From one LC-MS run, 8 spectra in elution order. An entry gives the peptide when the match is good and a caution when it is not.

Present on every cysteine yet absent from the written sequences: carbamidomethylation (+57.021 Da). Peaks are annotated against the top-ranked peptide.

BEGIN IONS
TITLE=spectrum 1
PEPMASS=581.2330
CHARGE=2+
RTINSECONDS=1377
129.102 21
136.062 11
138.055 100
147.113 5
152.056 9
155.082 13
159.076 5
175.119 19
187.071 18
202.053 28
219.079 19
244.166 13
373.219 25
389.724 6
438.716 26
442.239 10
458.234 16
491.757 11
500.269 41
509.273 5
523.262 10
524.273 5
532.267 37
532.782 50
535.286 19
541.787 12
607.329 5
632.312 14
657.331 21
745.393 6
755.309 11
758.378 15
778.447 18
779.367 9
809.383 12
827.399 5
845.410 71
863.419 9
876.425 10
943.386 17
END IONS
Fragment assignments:
| m/z | ion |
|---|---|
| 155.082 | b(2)-CH4SO |
| 175.119 | y(1) |
| 219.079 | b(2) |
| 373.219 | y(3) |
| 442.239 | y(4)-H3PO4 |
| 657.331 | y(6)-H3PO4 |
| 755.309 | y(6) |
| 758.378 | y(7)-H3PO4 |
| 845.410 | y(8)-H3PO4 |
| 943.386 | y(8) |
Top hit: AM[Oxidation]STSQS[Phospho]PTR [very likely]; else AM[Oxidation]STS[Phospho]QSPTR [long shot]
The doubt is over which residue is modified.
Precursor error: -1.6 ppm
Cleavages seen: 4 of 9
Source protein: Zinc finger protein with KRAB and SCAN domains 8 (ZKSCAN8, Q15776)
Position in protein: 187-196
Protein's organism: Homo sapiens

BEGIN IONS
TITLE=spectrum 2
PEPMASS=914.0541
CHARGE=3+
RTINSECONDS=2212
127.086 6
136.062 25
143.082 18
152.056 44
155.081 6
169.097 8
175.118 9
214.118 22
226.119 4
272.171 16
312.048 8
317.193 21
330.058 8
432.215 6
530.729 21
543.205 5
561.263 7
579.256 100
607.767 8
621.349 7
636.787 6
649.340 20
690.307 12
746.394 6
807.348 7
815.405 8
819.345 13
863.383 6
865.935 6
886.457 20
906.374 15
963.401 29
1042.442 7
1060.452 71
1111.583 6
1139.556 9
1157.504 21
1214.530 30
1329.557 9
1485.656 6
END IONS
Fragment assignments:
| m/z | ion |
|---|---|
| 127.086 | internal PG-CO |
| 143.082 | b(2) |
| 155.081 | internal PG |
| 169.097 | internal PA |
| 175.118 | y(1) |
| 214.118 | b(3) |
| 317.193 | y(3) |
| 432.215 | y(4) |
| 530.729 | y(10)²⁺ |
| 543.205 | internal PGGSED |
| 561.263 | y(5) |
| 579.256 | y(11)²⁺ |
| 607.767 | y(12)²⁺ |
| 621.349 | a(8) |
| 649.340 | b(8) |
| 690.307 | y(6) |
| 746.394 | b(9) |
| 819.345 | y(7) |
| 886.457 | b(11)-H3PO4 |
| 906.374 | y(8) |
| 963.401 | y(9) |
| 1042.442 | y(10)-H2O |
| 1060.452 | y(10) |
| 1157.504 | y(11) |
| 1214.530 | y(12) |
| 1329.557 | y(13) |
| 1485.656 | b(18)-H3PO4 |
Top hit: AAAAGLGHPAS[Phospho]PGGSEDGPPGSEEEDAAR [very likely]; else AAAAGLGHPASPGGS[Phospho]EDGPPGSEEEDAAR [long shot]
The doubt is over which residue is modified.
Precursor error: -0.2 ppm
Cleavages seen: 16 of 28
Source protein: AT-rich interactive domain-containing protein 3A (ARID3A, Q99856)
Position in protein: 67-95
Protein's organism: Homo sapiens

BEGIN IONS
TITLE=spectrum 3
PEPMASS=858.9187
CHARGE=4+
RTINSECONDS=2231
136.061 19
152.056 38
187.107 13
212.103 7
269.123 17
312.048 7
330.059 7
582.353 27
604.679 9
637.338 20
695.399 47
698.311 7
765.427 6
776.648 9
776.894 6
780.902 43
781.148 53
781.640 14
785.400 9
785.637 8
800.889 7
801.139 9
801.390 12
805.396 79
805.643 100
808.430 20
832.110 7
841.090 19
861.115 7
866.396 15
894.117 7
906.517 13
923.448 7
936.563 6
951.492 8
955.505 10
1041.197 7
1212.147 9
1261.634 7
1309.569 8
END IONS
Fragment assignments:
| m/z | ion |
|---|---|
| 187.107 | a(2) |
| 212.103 | internal PGG |
| 269.123 | internal PGGG |
| 582.353 | y(10)²⁺ |
| 637.338 | y(17)³⁺ |
| 695.399 | y(12)²⁺ |
| 765.427 | y(14)-H3PO4²⁺ |
| 805.396 | y(33)⁴⁺ |
| 805.643 | y(33)⁴⁺ iso1 |
| 841.090 | y(24)³⁺ |
| 906.517 | y(17)-H3PO4²⁺ |
| 936.563 | y(8) |
| 955.505 | y(17)²⁺ |
| 1212.147 | y(24)-H3PO4²⁺ |
Top hit: DVPGGGPSSSAPAGAEADGPKAS[Phospho]PEARPQIPTKPR [toss-up]

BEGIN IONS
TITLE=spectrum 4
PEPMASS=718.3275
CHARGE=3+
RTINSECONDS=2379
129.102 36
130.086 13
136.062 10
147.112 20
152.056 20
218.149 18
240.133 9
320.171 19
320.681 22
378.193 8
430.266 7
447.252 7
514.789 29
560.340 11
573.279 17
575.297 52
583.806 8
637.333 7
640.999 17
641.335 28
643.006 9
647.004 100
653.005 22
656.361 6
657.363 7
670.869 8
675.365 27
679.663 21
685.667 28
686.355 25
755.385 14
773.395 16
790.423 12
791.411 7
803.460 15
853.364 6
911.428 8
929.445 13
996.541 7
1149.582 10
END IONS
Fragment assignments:
| m/z | ion |
|---|---|
| 129.102 | y(1)-H2O |
| 130.086 | y(1)-NH3 |
| 147.112 | y(1) |
| 218.149 | y(2) |
| 320.171 | b(2) |
| 447.252 | y(4) |
| 514.789 | y(9)²⁺ |
| 560.340 | y(5) |
| 573.279 | b(5)-H3PO4 |
| 675.365 | y(6) |
| 685.667 | precursor-H3PO4³⁺ |
| 686.355 | b(6)-H3PO4 |
| 773.395 | b(7)-H3PO4 |
| 803.460 | y(7) |
| 853.364 | b(7)-H2O |
Top hit: RYPSS[Phospho]ISSS[Phospho]PQKDLTQAK [toss-up]; else RYPS[Phospho]SISSS[Phospho]PQKDLTQAK [long shot]; else RYPSSISS[Phospho]S[Phospho]PQKDLTQAK [long shot]; else RYPSS[Phospho]ISS[Phospho]SPQKDLTQAK [long shot]
The doubt is over which residue is modified.
Source protein: Ubiquitin-associated protein 2-like (UBAP2L, Q14157)
Position in protein: 601-618
Protein's organism: Homo sapiens

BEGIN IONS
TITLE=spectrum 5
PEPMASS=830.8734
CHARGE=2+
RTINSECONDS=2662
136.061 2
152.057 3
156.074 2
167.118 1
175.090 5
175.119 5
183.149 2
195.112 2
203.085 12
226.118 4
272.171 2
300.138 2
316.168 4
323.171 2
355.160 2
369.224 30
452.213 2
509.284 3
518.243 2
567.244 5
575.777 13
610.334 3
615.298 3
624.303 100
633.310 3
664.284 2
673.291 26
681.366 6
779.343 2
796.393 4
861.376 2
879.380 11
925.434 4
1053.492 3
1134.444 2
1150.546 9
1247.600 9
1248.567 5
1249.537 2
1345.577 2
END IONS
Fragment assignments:
| m/z | ion |
|---|---|
| 167.118 | internal PP-CO |
| 175.090 | a(2) |
| 175.119 | y(1) |
| 195.112 | internal PP |
| 203.085 | b(2) |
| 226.118 | internal PQ |
| 272.171 | y(2) |
| 316.168 | b(3) |
| 323.171 | internal PPQ |
| 355.160 | internal PQE |
| 369.224 | y(3) |
| 452.213 | internal PPQE |
| 509.284 | y(5)-H3PO4 |
| 567.244 | internal PPQED |
| 575.777 | y(11)-H3PO4²⁺ |
| 610.334 | y(6)-H3PO4 |
| 624.303 | y(12)-H3PO4²⁺ |
| 664.284 | y(12)-H2O²⁺ |
| 673.291 | y(12)²⁺ |
| 681.366 | y(7)-H3PO4 |
| 779.343 | y(7) |
| 796.393 | y(8)-H3PO4 |
| 925.434 | y(9)-H3PO4 |
| 1053.492 | y(10)-H3PO4 |
| 1134.444 | y(10)-NH3 |
| 1150.546 | y(11)-H3PO4 |
| 1247.600 | y(12)-H3PO4 |
| 1345.577 | y(12) |
Top hit: MALPPQEDATAS[Phospho]PPR [near certain]
Precursor error: -0.3 ppm
Cleavages seen: 6 of 14
Source protein: Serine/arginine repetitive matrix protein 2 (SRRM2, Q9UQ35)
Position in protein: 1168-1182
Protein's organism: Homo sapiens

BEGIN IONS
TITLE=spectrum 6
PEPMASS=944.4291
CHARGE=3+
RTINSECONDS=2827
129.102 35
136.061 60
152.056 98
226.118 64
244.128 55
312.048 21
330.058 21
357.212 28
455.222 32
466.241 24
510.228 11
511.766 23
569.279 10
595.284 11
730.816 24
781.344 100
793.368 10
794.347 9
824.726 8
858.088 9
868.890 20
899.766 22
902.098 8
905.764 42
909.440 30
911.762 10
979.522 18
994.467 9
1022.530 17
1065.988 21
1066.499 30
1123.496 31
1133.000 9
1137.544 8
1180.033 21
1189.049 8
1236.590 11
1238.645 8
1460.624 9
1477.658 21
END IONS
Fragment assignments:
| m/z | ion |
|---|---|
| 226.118 | b(3)-H2O |
| 244.128 | b(3) |
| 357.212 | b(4) |
| 455.222 | y(8)²⁺ |
| 466.241 | y(4) |
| 511.766 | y(9)²⁺ |
| 569.279 | y(10)²⁺ |
| 595.284 | y(5) |
| 781.344 | y(7) |
| 909.440 | y(8) |
| 911.762 | precursor-H3PO4³⁺ |
| 979.522 | b(10) |
| 1022.530 | y(9) |
| 1137.544 | y(10) |
| 1189.049 | y(23)-H3PO4²⁺ |
| 1238.645 | b(13) |
Top hit: GSVILDSGHLSTASS[Phospho]SDDLKGEEGSFR [long shot]; else GSVILDSGHLSTASSS[Phospho]DDLKGEEGSFR [long shot]; else GSVILDSGHLSTAS[Phospho]SSDDLKGEEGSFR [long shot]; else GSVILDSGHLS[Phospho]TASSSDDLKGEEGSFR [long shot]
The doubt is over which residue is modified.
Source protein: Unconventional myosin-XVIIIa (MYO18A, Q92614)
Position in protein: 88-114
Protein's organism: Homo sapiens

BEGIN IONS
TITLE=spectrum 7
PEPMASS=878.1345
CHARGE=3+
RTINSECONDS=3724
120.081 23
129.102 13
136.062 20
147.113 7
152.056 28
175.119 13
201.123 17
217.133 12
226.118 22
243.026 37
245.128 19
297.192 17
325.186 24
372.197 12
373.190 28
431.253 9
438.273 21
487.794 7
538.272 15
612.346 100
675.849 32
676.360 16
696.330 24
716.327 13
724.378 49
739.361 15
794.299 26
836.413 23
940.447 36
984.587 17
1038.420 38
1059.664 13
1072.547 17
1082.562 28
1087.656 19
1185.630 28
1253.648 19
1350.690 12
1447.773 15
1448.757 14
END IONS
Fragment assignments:
| m/z | ion |
|---|---|
| 175.119 | y(1) |
| 226.118 | internal QP |
| 372.197 | b(3) |
| 431.253 | b(8)-H3PO4²⁺ |
| 487.794 | b(9)-H3PO4²⁺ |
| 538.272 | b(5)-H3PO4 |
| 612.346 | y(6) |
| 675.849 | y(14)²⁺ |
| 724.378 | y(15)²⁺ |
| 1072.547 | b(9) |
| 1082.562 | y(21)²⁺ |
| 1087.656 | b(10)-H3PO4 |
| 1185.630 | b(10) |
| 1253.648 | y(13) |
| 1350.690 | y(14) |
| 1447.773 | y(15) |
Top hit: SRQPS[Phospho]PLLLLPPPAGLTSDPGPSVR [very likely]
Precursor error: +1.2 ppm
Cleavages seen: 8 of 24
Source protein: Protein capicua homolog (CIC, Q96RK0)
Position in protein: 776-800
Protein's organism: Homo sapiens

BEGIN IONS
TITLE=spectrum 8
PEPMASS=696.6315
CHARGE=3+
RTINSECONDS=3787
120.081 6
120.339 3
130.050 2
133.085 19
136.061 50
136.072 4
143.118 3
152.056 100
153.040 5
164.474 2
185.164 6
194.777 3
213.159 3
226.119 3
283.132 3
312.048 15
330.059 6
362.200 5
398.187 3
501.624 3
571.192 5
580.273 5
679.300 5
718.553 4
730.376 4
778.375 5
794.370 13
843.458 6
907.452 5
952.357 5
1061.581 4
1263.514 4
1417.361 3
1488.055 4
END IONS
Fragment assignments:
| m/z | ion |
|---|---|
| 362.200 | y(3) |
| 571.192 | b(5)-H2O |
| 580.273 | y(5) |
| 730.376 | y(7)-CH4SO |
| 794.370 | y(7) |
| 843.458 | y(8)-CH4SO |
| 907.452 | y(8) |
Top hit: EANNCSS[Phospho]PAGILVDAM[Oxidation]SQK [toss-up]; else EANNCS[Phospho]SPAGILVDAM[Oxidation]SQK [long shot]
The doubt is over which residue is modified.

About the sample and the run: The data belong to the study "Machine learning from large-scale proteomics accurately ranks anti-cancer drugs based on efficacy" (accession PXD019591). The specimen is from Homo sapiens. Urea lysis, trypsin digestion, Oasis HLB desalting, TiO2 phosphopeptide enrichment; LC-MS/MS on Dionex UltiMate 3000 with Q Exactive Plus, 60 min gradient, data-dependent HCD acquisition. Conditions of this sample: material: cancer cell line. The digesting enzyme was trypsin. The fragmentation method was HCD, and the measurements were made on Q Exactive Plus.